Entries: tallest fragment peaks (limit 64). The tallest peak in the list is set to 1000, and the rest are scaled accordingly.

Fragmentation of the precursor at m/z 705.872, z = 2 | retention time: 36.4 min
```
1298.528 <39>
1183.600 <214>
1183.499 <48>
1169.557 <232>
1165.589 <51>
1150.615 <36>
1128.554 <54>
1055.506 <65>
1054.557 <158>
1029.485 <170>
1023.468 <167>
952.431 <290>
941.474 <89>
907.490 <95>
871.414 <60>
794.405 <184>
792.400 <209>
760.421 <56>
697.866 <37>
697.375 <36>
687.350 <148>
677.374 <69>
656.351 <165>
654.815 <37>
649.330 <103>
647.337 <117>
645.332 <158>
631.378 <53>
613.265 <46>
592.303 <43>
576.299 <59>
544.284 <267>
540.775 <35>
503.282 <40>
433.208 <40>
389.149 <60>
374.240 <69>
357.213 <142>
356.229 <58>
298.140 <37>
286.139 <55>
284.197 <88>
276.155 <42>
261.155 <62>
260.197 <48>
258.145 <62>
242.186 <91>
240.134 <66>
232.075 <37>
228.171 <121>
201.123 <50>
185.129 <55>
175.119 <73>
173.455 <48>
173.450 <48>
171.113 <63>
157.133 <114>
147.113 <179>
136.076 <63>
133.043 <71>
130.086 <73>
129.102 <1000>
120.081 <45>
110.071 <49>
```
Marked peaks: y1+ (147.113), y3+ (374.240), y5+ (576.299), y6+ (647.337), y7+ (794.405), y8+ (941.474), y9+ (1055.506), y10+ (1169.557), y11++ (649.330), b2+ (242.186), b3+ (356.229), y1-H2O+ (129.102), y1-NH3+ (130.086), y3-NH3+ (357.213), immonium F (120.081)
Interpretation: LKNNFFASDQVK
Posterior probability: 99%
Modifications: none
Taxon: Sulfurospirillum multivorans
Precursor neutral mass: 1409.729 Da
Stretches of unproven order: S8-D9, Q10-V11
Another precursor seems to contribute: VKEFFEKELNK [z=2] - b2+ (228.171), y2+ (261.155), y4+ (503.282), y5+ (631.378), y6+ (760.421), y7+ (907.490), y8+ (1054.557), b9+ (1150.615), y9+ (1183.600)

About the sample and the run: Species listed for the study: Sulfurospirillum multivorans and Sulfurospirillum cavolei NBRC 109482. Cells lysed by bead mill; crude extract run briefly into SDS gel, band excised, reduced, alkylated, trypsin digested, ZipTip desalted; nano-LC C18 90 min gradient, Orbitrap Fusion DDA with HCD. Sample conditions: material: cells; extract: crude extract, short SDS gel cleanup. The peptides result from digestion with trypsin. Spectra from Orbitrap Fusion, fragmentation method HCD.